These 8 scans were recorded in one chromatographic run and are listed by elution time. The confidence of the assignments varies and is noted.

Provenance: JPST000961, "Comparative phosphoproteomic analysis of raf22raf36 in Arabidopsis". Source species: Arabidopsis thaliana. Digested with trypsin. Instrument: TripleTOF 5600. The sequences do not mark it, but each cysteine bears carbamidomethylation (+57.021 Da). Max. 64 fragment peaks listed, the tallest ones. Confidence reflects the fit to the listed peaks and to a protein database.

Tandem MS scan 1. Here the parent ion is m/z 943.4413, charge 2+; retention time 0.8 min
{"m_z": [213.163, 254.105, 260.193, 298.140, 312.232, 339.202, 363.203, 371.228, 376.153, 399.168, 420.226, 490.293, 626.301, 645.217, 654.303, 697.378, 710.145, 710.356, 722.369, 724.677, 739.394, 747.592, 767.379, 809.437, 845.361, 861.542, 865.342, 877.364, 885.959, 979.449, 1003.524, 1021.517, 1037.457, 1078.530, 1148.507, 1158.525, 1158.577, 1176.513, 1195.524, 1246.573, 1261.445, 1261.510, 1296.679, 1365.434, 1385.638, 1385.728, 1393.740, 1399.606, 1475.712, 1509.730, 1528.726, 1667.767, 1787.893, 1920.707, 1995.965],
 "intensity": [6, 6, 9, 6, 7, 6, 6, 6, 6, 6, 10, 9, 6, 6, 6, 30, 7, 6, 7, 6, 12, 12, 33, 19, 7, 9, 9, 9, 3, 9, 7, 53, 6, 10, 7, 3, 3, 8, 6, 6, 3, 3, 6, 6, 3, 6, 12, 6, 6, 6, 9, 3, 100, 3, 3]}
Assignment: S[Phospho]VSFNHLPDVGYTELK
Estimated confidence: high
Other candidates: SVS[Phospho]FNHLPDVGYTELK, very low
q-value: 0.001 | Order not shown by the fragments: S1-F4, N5-L7, P8-D9, G11-Y12, T13-E14, L15-K16
Interpreted peaks, taking the likeliest candidate: y2+ 260.193 | y3-H2O+ 371.228 | y4+ 490.293 | b6-H3PO4+ 654.303 | b7-H3PO4+ 767.379 | y7+ 809.437 | b9-H3PO4+ 979.449 | y9-H2O+ 1003.524 | y9+ 1021.517 | b10-H3PO4+ 1078.530 | a10+ 1148.507 | b10+ 1176.513 | y12+ 1385.728 | b14-H3PO4+ 1528.726

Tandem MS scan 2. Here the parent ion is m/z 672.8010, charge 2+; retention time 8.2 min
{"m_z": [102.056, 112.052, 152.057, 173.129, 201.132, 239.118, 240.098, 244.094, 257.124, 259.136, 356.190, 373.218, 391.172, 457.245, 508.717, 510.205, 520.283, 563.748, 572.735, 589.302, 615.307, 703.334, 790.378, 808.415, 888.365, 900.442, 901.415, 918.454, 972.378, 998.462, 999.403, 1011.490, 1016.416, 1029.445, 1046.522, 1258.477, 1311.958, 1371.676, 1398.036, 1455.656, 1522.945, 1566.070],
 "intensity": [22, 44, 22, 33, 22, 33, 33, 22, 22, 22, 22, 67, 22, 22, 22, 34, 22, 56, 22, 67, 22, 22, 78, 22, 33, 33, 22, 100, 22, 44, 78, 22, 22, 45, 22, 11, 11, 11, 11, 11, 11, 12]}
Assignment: SLQQSNS[Phospho]FPTR
Estimated confidence: high
Other candidates: SLQQS[Phospho]NSFPTR, very low
Order not shown by the fragments: S1-L2, S5-S7, P9-R11
Interpreted peaks, taking the likeliest candidate: a2+ 173.129 | int QQ 257.124 | y2-NH3+ 259.136 | y3-NH3+ 356.190 | y3+ 373.218 | b4+ 457.245 | y8++ 508.717 | y4+ 520.283 | y9-H2O++ 563.748 | y9++ 572.735 | y5-H3PO4+ 589.302 | y7-H3PO4+ 790.378 | y7+ 888.365 | y8-H3PO4+ 918.454 | b8+ 972.378 | y8-NH3+ 999.403 | y8+ 1016.416 | y9-H3PO4+ 1046.522

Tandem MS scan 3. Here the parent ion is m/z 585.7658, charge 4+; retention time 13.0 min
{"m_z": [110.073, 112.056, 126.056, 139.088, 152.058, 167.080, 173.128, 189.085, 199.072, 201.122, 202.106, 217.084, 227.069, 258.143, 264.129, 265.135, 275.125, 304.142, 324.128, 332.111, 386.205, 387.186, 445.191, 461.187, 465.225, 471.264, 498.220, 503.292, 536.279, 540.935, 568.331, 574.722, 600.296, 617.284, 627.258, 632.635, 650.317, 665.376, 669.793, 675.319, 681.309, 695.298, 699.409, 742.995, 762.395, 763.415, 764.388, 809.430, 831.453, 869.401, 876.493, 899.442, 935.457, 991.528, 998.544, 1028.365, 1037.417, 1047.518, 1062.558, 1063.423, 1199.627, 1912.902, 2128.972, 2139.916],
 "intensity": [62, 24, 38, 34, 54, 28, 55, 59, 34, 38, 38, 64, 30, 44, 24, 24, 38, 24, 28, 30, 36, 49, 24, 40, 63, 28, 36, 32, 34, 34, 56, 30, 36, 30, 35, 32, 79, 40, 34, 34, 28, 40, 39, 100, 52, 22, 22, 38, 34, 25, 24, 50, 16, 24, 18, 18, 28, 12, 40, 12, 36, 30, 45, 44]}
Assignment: LSEDTGS[Phospho]PHHHADILM[Oxidation]VQEK
Estimated confidence: high
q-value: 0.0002 | Order not shown by the fragments: E3-D4, T5-G6, S7-H10, V17-K20
Interpreted peaks: immonium H 110.073 | a2+ 173.128 | b2+ 201.122 | y2-H2O+ 258.143 | int SED 332.111 | y3-H2O+ 386.205 | y3-NH3+ 387.186 | b4+ 445.191 | y4+ 503.292 | y10++ 600.296 | y16+++ 632.635 | y5+ 650.317 | y6-CH4SO+ 699.409 | y19+++ 742.995 | y6+ 763.415 | y14++ 869.401 | y7+ 876.493 | y16-H3PO4++ 899.442 | y8+ 991.528 | y9+ 1062.558 | y10+ 1199.627 | y17-H3PO4+ 1912.902 | y19-H3PO4+ 2128.972 | y18+ 2139.916

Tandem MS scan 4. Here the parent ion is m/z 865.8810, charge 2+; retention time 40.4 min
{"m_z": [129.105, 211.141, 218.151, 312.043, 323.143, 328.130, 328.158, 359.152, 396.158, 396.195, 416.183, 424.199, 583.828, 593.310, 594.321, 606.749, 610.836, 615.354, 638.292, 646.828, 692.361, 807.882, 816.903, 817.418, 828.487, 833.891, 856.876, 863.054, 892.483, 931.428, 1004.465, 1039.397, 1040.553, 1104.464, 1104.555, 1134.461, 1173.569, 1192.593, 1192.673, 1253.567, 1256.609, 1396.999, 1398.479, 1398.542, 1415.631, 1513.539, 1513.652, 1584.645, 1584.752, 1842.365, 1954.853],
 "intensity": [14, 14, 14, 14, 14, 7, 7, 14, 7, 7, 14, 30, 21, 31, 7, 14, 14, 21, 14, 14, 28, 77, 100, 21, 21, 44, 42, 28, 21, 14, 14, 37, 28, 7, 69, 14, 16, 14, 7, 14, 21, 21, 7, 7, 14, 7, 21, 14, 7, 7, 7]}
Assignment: DDKTS[Phospho]PDSIVM[Oxidation]VEAK
Estimated confidence: moderate
Other candidates: DDKT[Phospho]SPDSIVM[Oxidation]VEAK, very low
Interpreted peaks, taking the likeliest candidate: y2+ 218.151 | b3+ 359.152 | y6+ 692.361 | precursor-H3PO4++ 816.903 | precursor-H2O++ 856.876 | y8+ 892.483 | b9+ 1039.397 | y10-CH4SO+ 1040.553 | y10+ 1104.555 | y11-H3PO4+ 1173.569 | b13-H3PO4+ 1415.631 | b14+ 1584.645

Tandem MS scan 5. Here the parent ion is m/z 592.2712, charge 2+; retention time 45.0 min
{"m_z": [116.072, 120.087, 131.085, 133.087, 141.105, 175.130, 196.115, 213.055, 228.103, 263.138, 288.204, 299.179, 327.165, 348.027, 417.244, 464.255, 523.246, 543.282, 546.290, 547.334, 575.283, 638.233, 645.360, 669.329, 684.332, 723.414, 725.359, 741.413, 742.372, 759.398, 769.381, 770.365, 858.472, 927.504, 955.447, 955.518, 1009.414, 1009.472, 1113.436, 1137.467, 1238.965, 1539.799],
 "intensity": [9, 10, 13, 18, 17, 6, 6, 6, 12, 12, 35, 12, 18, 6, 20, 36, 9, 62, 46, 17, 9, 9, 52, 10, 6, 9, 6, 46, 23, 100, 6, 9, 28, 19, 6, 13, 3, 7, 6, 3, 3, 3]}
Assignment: SAS[Phospho]VNVEELR
Estimated confidence: high
Other candidates: S[Phospho]ASVNVEELR, very low
Order not shown by the fragments: S1-S3, L9-R10
Interpreted peaks, taking the likeliest candidate: y2+ 288.204 | b4-H3PO4+ 327.165 | y3+ 417.244 | y8-H3PO4++ 464.255 | precursor-H3PO4++ 543.282 | y4+ 546.290 | y5+ 645.360 | b7-H3PO4+ 669.329 | y6-NH3+ 742.372 | y6+ 759.398 | y7+ 858.472

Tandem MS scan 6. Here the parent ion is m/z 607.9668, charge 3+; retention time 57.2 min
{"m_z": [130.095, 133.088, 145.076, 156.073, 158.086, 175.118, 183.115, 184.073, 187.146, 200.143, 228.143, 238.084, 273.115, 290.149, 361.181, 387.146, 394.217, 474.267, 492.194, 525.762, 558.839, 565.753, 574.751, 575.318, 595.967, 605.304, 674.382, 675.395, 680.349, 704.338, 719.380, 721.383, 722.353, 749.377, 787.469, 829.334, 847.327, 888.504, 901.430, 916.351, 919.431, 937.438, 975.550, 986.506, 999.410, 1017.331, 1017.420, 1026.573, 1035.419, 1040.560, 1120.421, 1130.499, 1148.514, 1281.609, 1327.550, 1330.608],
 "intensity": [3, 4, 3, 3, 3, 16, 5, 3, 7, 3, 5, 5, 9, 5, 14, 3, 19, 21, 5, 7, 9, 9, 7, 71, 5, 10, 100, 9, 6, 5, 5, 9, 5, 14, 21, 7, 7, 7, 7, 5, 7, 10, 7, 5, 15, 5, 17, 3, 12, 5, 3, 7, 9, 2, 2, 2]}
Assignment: RAPS[Phospho]PGGGSSTIVTLADR
Estimated confidence: very high
Order not shown by the fragments: R1-A2, P3-S4, P5-S9
Interpreted peaks: y1+ 175.118 | b2+ 228.143 | b4-NH3++ 238.084 | y2-NH3+ 273.115 | y2+ 290.149 | y3+ 361.181 | b4-H3PO4+ 394.217 | y4+ 474.267 | b4+ 492.194 | b12-H3PO4++ 525.762 | b12-H2O++ 565.753 | b12++ 574.751 | y5+ 575.318 | b7-H3PO4+ 605.304 | y6+ 674.382 | b15-H2O++ 722.353 | b9-H3PO4+ 749.377 | y7+ 787.469 | b9-H2O+ 829.334 | y8+ 888.504 | b10-H2O+ 916.351 | b11-H3PO4+ 937.438 | y9+ 975.550 | b11-H2O+ 1017.420 | b11+ 1035.419 | b12-H2O+ 1130.499 | b12+ 1148.514 | b14-H2O+ 1330.608

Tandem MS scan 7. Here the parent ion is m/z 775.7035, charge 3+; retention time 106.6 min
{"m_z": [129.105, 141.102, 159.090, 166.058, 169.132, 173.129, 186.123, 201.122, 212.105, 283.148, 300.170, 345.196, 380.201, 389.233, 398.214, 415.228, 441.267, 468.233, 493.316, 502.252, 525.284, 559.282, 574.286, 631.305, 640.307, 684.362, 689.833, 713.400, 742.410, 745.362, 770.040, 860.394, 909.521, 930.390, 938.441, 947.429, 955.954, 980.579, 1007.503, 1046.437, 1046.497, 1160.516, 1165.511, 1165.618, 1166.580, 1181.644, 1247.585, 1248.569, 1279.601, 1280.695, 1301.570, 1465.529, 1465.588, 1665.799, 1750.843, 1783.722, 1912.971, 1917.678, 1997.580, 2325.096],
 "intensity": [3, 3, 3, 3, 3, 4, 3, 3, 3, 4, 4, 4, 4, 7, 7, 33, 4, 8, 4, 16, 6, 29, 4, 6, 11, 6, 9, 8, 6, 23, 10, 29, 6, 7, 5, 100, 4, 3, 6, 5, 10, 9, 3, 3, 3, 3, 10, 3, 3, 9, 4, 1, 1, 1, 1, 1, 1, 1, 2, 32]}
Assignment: SLS[Phospho]FKPAPVASNVSDWGSPNGK
Estimated confidence: high
Other candidates: S[Phospho]LSFKPAPVASNVSDWGSPNGK, very low
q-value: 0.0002 | Order not shown by the fragments: S1-L2, S3-V9, P19-K22
Interpreted peaks, taking the likeliest candidate: immonium W 159.090 | a2+ 173.129 | y2-H2O+ 186.123 | b2+ 201.122 | y4+ 415.228 | y5+ 502.252 | y6+ 559.282 | b11-H2O++ 574.286 | b12-H2O++ 631.305 | b12++ 640.307 | b14-H3PO4++ 684.362 | b13++ 689.833 | b7-H3PO4+ 713.400 | y7+ 745.362 | precursor-NH3+++ 770.040 | y8+ 860.394 | b9-H3PO4+ 909.521 | y9-NH3+ 930.390 | y9+ 947.429 | b18++ 955.954 | b9+ 1007.503 | y10+ 1046.497 | y11+ 1160.516 | b12-H3PO4+ 1181.644 | y12+ 1247.585 | b12+ 1279.601 | b13-H3PO4+ 1280.695 | y13-NH3+ 1301.570 | y17-NH3+ 1665.799 | precursor+ 2325.096

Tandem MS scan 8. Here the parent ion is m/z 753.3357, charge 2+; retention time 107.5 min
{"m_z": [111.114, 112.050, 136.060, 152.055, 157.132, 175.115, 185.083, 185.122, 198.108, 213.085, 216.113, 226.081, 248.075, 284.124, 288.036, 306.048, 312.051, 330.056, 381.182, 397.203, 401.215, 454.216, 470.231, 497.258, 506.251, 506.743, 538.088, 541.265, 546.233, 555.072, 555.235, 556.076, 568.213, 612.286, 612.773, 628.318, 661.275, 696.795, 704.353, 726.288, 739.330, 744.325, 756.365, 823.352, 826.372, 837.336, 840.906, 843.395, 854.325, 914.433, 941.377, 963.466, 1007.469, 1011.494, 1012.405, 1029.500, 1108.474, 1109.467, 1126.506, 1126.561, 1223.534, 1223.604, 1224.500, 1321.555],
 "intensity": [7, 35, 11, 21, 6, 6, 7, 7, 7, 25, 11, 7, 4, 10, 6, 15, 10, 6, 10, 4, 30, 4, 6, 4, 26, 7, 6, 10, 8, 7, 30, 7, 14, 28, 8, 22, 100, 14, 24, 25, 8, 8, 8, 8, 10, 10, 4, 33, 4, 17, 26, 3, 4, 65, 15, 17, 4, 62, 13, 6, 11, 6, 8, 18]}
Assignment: LAPDPASQSAS[Phospho]PER
Estimated confidence: very high
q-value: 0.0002 | Order not shown by the fragments: S9-A10, P12-R14
Interpreted peaks: a2+ 157.132 | int PD 213.085 | int APD 284.124 | b4+ 397.203 | y3+ 401.215 | y4-H3PO4+ 470.231 | y10-H3PO4++ 506.251 | y5-H3PO4+ 541.265 | y10-H2O++ 546.233 | y10++ 555.235 | y4+ 568.213 | y12-H3PO4++ 612.286 | y12++ 661.275 | y13++ 696.795 | precursor-H3PO4++ 704.353 | y6+ 726.288 | precursor-H2O++ 744.325 | y7-H3PO4+ 756.365 | y8-H3PO4+ 843.395 | y7+ 854.325 | y9-H3PO4+ 914.433 | y8+ 941.377 | b11-H3PO4+ 1007.469 | y10-H3PO4+ 1011.494 | y9+ 1012.405 | y10+ 1109.467 | y11-H3PO4+ 1126.506 | y11+ 1224.500 | y12+ 1321.555